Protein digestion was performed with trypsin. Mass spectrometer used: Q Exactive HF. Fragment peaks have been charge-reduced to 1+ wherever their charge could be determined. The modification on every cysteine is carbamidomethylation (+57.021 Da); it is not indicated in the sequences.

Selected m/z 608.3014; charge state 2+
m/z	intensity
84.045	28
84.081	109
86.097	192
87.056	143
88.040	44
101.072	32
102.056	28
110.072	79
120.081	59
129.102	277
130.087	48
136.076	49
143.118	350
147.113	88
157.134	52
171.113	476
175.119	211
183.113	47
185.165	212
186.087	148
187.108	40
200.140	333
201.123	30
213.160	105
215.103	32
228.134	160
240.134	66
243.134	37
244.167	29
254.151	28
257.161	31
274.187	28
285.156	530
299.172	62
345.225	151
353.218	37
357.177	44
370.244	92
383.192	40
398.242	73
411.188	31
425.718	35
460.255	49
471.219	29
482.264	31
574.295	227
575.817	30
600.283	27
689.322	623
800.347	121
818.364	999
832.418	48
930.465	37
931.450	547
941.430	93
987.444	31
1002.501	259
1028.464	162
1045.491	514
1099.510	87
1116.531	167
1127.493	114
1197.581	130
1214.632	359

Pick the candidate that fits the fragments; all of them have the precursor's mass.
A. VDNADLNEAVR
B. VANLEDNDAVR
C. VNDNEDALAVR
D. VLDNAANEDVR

Candidate B.

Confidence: 99%
Fragment annotation:
84.045	E-H2O immonium
86.097	L/I immonium
87.056	N immonium
88.040	D immonium
102.056	E immonium
143.118	a2
171.113	b2
175.119	y1
186.087	int. AN
200.140	int. NL-CO
228.134	int. NL
243.134	int. LE
257.161	a3
274.187	y2
285.156	b3
299.172	int. ANL
345.225	y3
357.177	int. NLE
370.244	a4
398.242	b4
460.255	y4
574.295	y5
689.322	y6
800.347	y7-H2O
818.364	y7
931.450	y8
1028.464	y9-NH3
1045.491	y9
1099.510	y10-NH3
1116.531	y10